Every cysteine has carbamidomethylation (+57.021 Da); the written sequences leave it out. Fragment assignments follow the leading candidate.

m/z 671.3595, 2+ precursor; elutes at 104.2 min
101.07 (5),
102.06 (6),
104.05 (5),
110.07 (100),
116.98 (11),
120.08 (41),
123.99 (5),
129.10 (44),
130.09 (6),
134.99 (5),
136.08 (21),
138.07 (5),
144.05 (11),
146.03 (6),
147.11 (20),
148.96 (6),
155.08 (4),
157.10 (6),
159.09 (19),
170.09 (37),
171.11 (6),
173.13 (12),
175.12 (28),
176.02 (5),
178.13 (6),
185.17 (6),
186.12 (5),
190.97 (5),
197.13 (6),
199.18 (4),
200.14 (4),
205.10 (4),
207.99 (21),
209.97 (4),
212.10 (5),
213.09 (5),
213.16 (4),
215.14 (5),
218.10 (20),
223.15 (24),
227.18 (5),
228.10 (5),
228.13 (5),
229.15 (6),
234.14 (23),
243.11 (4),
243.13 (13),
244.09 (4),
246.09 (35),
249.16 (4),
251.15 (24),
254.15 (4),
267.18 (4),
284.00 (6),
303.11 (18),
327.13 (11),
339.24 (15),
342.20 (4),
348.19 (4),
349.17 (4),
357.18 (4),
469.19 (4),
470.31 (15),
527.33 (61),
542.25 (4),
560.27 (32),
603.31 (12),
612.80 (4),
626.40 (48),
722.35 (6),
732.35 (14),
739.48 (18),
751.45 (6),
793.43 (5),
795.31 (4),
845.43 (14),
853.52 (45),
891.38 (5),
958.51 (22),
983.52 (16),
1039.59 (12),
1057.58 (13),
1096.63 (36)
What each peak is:
ion	m/z
Imm-M	104.05
Imm-W	159.09
y_1	175.12
a_2	218.10
b_2	246.09
internal VGP	254.15
b_3	303.11
y_4	470.31
y_5	527.33
y_6	626.40
y_7	739.48
y_8	853.52
y_10	1096.63
ID: NMGWNLVGPVVR
Certainty: firm, 99%
Modified residues: none
Chemical formula: C60H96N18O15S
Calculated mass: 1340.7023 Da
Precursor error: +1.6 ppm
Intensity explained: 31%
Bond coverage: 8 of 11
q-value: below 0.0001
Source protein: Glomulin (GLMN, Q92990)
Position in protein: 60-71
Observed mass: 1340.704 Da
Order not fixed by the main ion series: N1-M2, P9-V11

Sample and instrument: The sample material stems from Homo sapiens. U2OS cells depleted of PIP4K2A, PIP4K2B or both; proteome digestion and LC-MS/MS on a Q Exactive. Sample conditions: strain: U2OS; material: cells. Digestion enzyme: trypsin. MS instrument: Q Exactive.